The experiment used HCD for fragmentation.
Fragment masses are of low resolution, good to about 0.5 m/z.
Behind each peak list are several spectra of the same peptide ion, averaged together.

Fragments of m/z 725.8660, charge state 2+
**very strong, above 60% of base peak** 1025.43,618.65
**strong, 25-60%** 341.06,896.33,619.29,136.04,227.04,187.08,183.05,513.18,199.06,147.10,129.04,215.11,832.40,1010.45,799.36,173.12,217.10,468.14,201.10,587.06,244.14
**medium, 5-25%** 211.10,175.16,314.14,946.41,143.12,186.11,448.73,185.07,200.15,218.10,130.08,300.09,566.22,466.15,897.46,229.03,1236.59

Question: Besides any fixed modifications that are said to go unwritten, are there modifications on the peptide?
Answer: Yes, modified as follows: oxidation on M7.

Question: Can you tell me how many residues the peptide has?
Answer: Residue count: 13.

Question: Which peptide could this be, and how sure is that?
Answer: ITPENPM(ox)AISYAK (confidence 99%)

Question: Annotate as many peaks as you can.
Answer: y1 +K at 147.10 | y2 +A at 218.10 | y4 +SY at 468.14 | y8 at 896.33 | y8^2 at 448.73 | y9 +N at 1010.45 | y11 +PE at 1236.59 | y11^2 at 618.65 | b2 +IT at 215.11 | y1-H2O at 129.04 | y2-NH3 at 201.10 | a2 at 187.08 | y7 or b7 at 799.36 | immonium Y at 136.04 | y8+i at 897.46

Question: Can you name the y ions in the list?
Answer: y1, y2, y4, y8, y9 and y11.

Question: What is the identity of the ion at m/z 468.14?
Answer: Peak at m/z 468.14, assigned y4: the last 4 residues (SYAK), charge 1+.

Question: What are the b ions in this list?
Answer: b2.